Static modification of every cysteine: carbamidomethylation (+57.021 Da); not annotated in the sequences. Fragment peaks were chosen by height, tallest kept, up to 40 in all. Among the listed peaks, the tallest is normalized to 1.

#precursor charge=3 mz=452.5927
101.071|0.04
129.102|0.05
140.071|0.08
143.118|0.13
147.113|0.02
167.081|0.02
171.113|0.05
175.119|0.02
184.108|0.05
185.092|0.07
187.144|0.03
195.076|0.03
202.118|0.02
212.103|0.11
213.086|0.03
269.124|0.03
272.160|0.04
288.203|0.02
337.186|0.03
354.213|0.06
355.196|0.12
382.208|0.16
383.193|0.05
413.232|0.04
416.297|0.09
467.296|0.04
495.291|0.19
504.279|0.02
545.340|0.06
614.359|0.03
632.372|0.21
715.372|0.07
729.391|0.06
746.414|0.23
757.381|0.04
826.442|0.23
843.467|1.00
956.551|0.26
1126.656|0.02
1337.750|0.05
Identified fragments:
y1 +K 147.113
y3 +LR 416.297
y4 +E 545.340
y5 +S 632.372
y6 +N 746.414
y7 +P 843.467
y8 +L 956.551
y10 +GI 1126.656
y11++ +T 614.359
y1-H2O 129.102
y6-NH3 729.391
y7-NH3 826.442
y7-H2O++ 413.232
b2-H2O 212.103
b2-NH3 213.086
b3-H2O 269.124
b4-H2O 382.208
b4-NH3 383.193
b5-H2O 495.291
a1 101.071
a2 202.118
internal GI-CO 143.118
internal GI 171.113
internal TGI 272.160
Best candidate: QTGILPNSELRK
Reliability: firm, 99%
Mods: none
Chemical formula: C58H102N18O19
Bond coverage: 9 of 11
From protein: SusC-like TonB-dependent receptor (Fjoh_0403, A5FMY7)
Neutral mass: 1354.756 Da

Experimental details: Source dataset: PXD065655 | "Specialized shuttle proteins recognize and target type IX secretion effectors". Source organism: Flavobacterium johnsoniae. The sample: strain: CJ1827 (streptomycin-resistant derivative of ATCC 17061); material: cell lysate; medium: Casitone Yeast Extract (CYE); extract: anti-GFP co-immunoprecipitation after DSSO cross-linking. Digestion enzyme: trypsin. MS used: Q Exactive Plus. Fragment m/z values are singly charged equivalents where a charge could be assigned, and as recorded otherwise.